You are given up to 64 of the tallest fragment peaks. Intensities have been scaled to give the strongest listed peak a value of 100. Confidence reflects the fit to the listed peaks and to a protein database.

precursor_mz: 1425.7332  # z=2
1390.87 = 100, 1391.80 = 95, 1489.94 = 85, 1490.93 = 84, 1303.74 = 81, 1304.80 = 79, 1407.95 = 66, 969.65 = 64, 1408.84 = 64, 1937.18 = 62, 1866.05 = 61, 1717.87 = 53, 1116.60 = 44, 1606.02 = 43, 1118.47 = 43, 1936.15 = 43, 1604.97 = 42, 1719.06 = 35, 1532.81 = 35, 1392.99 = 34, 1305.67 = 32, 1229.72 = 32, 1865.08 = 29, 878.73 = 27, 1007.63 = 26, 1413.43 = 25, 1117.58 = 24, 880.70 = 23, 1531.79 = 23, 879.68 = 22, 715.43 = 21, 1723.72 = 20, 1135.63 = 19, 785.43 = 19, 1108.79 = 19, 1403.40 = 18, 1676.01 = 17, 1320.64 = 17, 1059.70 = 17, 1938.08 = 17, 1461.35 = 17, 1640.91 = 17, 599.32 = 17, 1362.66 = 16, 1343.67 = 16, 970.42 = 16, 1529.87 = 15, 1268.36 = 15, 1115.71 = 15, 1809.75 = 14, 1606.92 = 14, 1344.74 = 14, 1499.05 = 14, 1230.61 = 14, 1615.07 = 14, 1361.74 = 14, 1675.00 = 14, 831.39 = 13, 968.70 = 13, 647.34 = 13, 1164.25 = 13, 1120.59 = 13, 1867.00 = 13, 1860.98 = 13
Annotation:
y(8)+	878.73
y(9)+	1007.63
y(10)+	1135.63
y(12)+	1303.74
y(13)+	1390.87
y(14)+	1489.94
y(15)+	1604.97
y(16)+	1717.87
y(17)+	1865.08
y(18)+	1936.15
y(21)++	1118.47
b(7)+	715.43
b(13)+	1361.74
y(20)-H2O++	1059.70
b(6)-NH3+	599.32
b(8)-NH3+	785.43
b(10)-NH3+	969.65
b(11)-H2O+	1115.71
b(11)-NH3+	1116.60
b(12)-NH3+	1229.72
b(13)-H2O+	1343.67
b(15)-H2O+	1529.87
y(18)++ or b(10)-H2O+	968.70
b(11)-NH3+ 13C	1117.58
b(12)-NH3+ 13C	1230.61
y(12)+ 13C	1304.80
y(13)+ 13C	1391.80
y(14)+ 13C	1490.93
y(15)+ 13C	1606.02
y(16)+ 13C	1719.06
y(18)+ 13C	1937.18
ID: QVASDDVSLAFLDVSPAQEGHTLVVPR, probability 90%
Mods: none
Chemical formula: C125H200N34O42
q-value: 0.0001
Protein match: HIT family protein (H641_02453, U1FDS3)
Protein positions: 17-43
Taxon: Cutibacterium granulosum
Measured neutral mass: 2849.452 Da

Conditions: The sample was obtained from Cutibacterium granulosum DSM 20700. Digestion was done with trypsin. Instrument: Orbitrap Fusion Lumos (fragmentation by CID). Fragment masses are of low resolution, good to about 0.5 m/z.